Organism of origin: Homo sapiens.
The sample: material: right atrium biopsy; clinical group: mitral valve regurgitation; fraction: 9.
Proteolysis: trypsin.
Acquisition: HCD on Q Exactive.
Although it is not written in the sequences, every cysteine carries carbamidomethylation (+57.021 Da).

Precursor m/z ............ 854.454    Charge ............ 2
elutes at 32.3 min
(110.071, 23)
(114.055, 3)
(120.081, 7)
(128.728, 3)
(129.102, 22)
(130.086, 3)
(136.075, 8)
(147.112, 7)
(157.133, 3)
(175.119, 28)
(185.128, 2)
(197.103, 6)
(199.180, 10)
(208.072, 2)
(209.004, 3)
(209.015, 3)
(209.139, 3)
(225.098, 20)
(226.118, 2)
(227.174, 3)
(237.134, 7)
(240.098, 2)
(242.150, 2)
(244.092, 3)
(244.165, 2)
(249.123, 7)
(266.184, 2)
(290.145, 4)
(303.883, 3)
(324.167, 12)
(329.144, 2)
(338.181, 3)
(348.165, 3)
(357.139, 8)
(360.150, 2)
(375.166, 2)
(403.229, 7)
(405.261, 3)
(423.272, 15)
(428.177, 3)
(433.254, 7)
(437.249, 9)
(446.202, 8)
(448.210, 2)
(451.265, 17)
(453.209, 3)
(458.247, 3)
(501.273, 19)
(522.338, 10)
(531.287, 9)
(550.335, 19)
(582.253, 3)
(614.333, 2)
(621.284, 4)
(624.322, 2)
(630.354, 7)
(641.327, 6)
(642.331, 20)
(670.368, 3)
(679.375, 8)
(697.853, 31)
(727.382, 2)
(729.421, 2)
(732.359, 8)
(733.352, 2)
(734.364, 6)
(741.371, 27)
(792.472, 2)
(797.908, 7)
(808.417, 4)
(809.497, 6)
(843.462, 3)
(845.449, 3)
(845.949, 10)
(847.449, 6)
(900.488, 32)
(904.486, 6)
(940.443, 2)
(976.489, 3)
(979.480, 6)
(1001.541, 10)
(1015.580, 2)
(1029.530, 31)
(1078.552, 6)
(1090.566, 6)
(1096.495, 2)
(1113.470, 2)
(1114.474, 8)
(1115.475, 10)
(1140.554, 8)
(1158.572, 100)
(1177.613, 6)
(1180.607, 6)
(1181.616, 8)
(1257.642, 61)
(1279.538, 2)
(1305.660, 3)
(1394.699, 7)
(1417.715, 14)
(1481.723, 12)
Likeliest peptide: ILSHVEEGNVVQLDR
How sure: 99%
Mods: none; Molecular formula: C73H122N22O25; Monoisotopic mass: 1706.8951 Da; Matched intensity: 66%; Bonds covered: 14 of 14; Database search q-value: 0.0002; Protein match: Diacylglycerol kinase zeta (DGKZ, Q13574); Location: 404-418; Organism: Homo sapiens; Measured neutral mass: 1706.893 Da; Stretches of unproven order: none
Peak annotations: y10 = 1158.572, y11 = 1257.642, y8 = 900.488, y12 2+ = 697.853, y9 = 1029.530, y1 = 175.119, y13 2+ = 741.371, imm(H) = 110.071, SH internal = 225.098, b5 = 550.335, b4 = 451.265, a4 = 423.272, y13 = 1481.723, SHV internal = 324.167, a5 = 522.338, a2 = 199.180, y4 = 531.287, LSHV internal = 437.249, b6 = 679.375, y10-H2O = 1140.554, y13-H2O 2+ = 732.359, y14 2+ = 797.908, b4-H2O = 433.254, HV internal = 237.134, y5 = 630.354, y3 = 403.229, y12 = 1394.699, b10 = 1078.552, SH-CO internal = 197.103, b11 = 1177.613, b9 = 979.480, y2 = 290.145, b7 = 808.417, HV-CO internal = 209.139, b2 = 227.174, p-H2O 2+ = 845.449, LSH internal = 338.181, SHVE internal = 453.209, y7 = 843.462, y6 = 729.421, QL internal = 242.150